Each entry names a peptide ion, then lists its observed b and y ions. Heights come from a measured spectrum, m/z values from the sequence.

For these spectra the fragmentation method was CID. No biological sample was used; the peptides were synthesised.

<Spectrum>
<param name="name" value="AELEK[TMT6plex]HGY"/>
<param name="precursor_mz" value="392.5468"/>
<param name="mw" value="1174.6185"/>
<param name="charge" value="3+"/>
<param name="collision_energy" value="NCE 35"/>
<masses>182.081 201.087 314.171 367.213 376.162 431.735 469.269 488.277 497.780 552.798</masses>
<heights>2 11 4 2 4 9 1 100 2 8</heights>
<assignment>"y1" "b2" "b3" "y4++" "y3" "y5++" "b6++" "y6++" "b7++" "y7++"</assignment>
</Spectrum>

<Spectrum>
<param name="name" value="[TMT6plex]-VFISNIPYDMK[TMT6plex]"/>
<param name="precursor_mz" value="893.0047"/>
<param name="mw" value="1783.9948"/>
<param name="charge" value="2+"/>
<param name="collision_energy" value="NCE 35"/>
<masses>329.239 376.276 476.307 507.316 589.391 622.343 676.423 785.406 790.466 882.459 903.550 995.543 1109.586 1163.666 1196.618 1278.693 1309.702 1409.734 1456.771</masses>
<heights>24 12 36 100 35 9 19 4 79 97 66 15 15 3 43 56 14 5 28</heights>
<assignment>"b1" "y1" "b2" "y2" "b3" "y3" "b4" "y4" "b5" "y5" "b6" "y6" "y7" "b8" "y8" "b9" "y9" "b10" "y10"</assignment>
</Spectrum>

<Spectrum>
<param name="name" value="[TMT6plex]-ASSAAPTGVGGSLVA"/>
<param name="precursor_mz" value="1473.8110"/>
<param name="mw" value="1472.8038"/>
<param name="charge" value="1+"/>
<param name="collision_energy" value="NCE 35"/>
<masses>475.271 546.308 617.346 714.398 815.446 857.473 872.468 928.510 971.536 999.547 1028.557 1085.579 1172.611 1173.611 1285.695 1384.763</masses>
<heights>6 22 50 2 10 23 20 5 48 1 12 11 27 3 51 100</heights>
<assignment>"b3" "b4" "b5" "b6" "b7" "y10" "b8" "y11" "b9" "y12" "b10" "b11" "b12" "y14" "b13" "b14"</assignment>
</Spectrum>

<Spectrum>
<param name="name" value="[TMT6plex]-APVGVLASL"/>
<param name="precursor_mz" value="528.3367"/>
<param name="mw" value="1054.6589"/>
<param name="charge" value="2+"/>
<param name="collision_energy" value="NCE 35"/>
<masses>219.134 290.171 301.207 403.255 497.328 559.345 653.418 755.466 766.502 837.540</masses>
<heights>39 22 11 50 22 6 100 11 61 83</heights>
<assignment>"y2" "y3" "b1" "y4" "b3" "y6" "b5" "y8" "b6" "b7"</assignment>
</Spectrum>

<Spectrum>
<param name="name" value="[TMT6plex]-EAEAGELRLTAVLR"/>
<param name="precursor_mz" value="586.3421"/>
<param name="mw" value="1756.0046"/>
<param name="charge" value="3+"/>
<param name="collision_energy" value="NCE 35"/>
<masses>175.119 359.213 387.271 430.250 458.309 471.316 543.293 559.292 564.348 599.835 630.330 664.388 672.440 685.878 687.351 699.907 735.412 791.954 816.394 929.478</masses>
<heights>2 3 1 2 3 100 5 22 1 20 4 2 12 13 5 5 18 15 34 1</heights>
<assignment>"y1" "b1" "y3" "b2" "y4" "y8++" "b8++" "b3" "y10++" "b9++" "b4" "y12++" "y6" "b11++" "b5" "y13++" "b12++" "b13++" "b6" "b7"</assignment>
</Spectrum>

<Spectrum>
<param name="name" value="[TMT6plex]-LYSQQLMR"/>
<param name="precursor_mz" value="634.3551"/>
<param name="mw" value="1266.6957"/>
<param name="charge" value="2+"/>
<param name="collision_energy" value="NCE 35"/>
<masses>306.159 343.254 419.243 506.318 547.302 593.350 675.361 721.408 762.393 849.467 925.456 962.551 1093.591</masses>
<heights>6 46 7 42 7 23 9 25 42 69 100 66 40</heights>
<assignment>"y2" "b1" "y3" "b2" "y4" "b3" "y5" "b4" "y6" "b5" "y7" "b6" "b7"</assignment>
</Spectrum>